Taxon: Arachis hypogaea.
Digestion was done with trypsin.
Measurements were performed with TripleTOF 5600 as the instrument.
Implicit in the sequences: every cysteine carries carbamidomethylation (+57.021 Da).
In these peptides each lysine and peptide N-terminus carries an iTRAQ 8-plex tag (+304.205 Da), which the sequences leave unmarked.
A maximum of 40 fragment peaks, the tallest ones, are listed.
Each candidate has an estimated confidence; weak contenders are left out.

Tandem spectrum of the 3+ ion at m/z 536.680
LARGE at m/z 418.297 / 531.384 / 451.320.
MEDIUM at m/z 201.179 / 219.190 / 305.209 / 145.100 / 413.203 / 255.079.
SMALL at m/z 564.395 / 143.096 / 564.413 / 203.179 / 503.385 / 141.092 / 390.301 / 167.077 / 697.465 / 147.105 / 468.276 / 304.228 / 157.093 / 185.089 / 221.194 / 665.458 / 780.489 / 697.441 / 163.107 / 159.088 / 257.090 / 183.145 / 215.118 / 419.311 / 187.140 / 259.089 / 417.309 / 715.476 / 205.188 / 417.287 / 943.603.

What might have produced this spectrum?
LLPSLDTLK
Match probability: 0.99

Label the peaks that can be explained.
m/z 390.301: a1
m/z 413.203: int(PSLD)
m/z 418.297: b1
m/z 451.320: y1
m/z 503.385: a2
m/z 531.384: b2
m/z 564.395: y2
m/z 665.458: y3
m/z 697.465: b4-H2O
m/z 715.476: b4
m/z 780.489: y4

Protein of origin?
Synaptotagmin (Ahy_A02g005277, A0A445E687), residues 365 to 373 (not unique: other genes encoding it, 1).